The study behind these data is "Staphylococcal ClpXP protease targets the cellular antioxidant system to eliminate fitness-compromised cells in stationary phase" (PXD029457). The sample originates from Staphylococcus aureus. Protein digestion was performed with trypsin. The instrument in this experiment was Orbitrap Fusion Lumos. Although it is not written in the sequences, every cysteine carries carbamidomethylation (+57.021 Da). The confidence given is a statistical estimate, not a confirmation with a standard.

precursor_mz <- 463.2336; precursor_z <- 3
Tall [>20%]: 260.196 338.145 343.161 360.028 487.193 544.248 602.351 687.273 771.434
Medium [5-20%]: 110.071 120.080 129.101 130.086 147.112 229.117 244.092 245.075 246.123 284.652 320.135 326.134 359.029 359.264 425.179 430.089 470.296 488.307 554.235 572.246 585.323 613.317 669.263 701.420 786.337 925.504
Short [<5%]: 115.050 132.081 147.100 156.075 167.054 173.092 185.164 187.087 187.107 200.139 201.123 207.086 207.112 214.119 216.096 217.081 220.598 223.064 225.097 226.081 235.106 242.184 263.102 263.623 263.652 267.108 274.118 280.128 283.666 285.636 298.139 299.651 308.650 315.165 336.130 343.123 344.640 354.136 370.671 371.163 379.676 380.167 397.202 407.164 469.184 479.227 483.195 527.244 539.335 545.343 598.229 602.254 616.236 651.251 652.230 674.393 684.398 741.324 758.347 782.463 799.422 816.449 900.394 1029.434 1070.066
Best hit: AEHSFDVNEVIK - 0.99
Mods: none; Monoisotopic mass: 1386.6779 Da; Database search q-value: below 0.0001
Assignments:
147.112 y1
260.196 y2
359.264 y3
488.307 y4
602.351 y5
701.420 y6
816.449 y7
338.145 b3
425.179 b4
572.246 b5
687.273 b6
786.337 b7
900.394 b8
1029.434 b9
129.101 y1-H2O
130.086 y1-NH3
242.184 y2-H2O
470.296 y4-H2O
585.323 y5-NH3
684.398 y6-NH3
799.422 y7-NH3
320.135 b3-H2O
407.164 b4-H2O
554.235 b5-H2O
669.263 b6-H2O
173.092 a2
544.248 a5
758.347 a7
201.123 int EV-CO
207.086 int HS-H2O
207.112 int SF-CO
214.119 int VN
216.096 int NE-CO
225.097 int HS
226.081 int NE-H2O
229.117 int EV
235.106 int SF
244.092 int NE
263.102 int FD
267.108 int EH
343.161 int VNE
487.193 int HSFD
110.071 Imm-H
120.080 Imm-F